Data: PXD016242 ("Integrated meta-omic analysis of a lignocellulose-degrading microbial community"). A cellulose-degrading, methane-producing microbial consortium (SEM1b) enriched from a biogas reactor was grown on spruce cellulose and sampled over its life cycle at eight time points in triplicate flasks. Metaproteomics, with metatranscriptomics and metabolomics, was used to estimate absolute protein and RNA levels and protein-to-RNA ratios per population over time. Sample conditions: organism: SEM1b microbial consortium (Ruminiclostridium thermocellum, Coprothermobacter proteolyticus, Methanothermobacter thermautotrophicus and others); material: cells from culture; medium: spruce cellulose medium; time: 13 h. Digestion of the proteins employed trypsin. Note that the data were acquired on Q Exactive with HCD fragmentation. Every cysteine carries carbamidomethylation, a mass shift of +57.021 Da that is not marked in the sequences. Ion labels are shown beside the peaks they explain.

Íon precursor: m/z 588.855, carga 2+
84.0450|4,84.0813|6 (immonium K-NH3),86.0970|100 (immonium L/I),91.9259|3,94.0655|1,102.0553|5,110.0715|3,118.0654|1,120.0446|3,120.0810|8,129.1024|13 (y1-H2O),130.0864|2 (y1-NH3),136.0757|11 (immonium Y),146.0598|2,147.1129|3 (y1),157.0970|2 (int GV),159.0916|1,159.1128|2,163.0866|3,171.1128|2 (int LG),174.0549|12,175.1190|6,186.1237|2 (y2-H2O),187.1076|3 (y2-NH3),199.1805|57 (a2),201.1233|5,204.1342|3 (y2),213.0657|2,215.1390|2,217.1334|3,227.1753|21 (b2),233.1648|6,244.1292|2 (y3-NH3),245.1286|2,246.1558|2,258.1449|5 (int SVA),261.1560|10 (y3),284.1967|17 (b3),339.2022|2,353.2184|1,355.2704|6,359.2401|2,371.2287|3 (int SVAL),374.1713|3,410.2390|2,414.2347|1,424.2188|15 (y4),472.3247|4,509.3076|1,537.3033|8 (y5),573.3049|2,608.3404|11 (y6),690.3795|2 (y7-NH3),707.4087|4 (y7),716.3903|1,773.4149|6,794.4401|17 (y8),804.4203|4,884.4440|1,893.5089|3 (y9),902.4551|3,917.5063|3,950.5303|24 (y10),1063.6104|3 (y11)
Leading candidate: LLGVSVALYGGK
Confidence: 99%
Molecular formula: C55H93N13O15 | Share of listed intensity explained: 74% | Source protein: Pyruvate/ketoisovalerate oxidoreductase, gamma subunit (Cthe_2794, A3DJ64)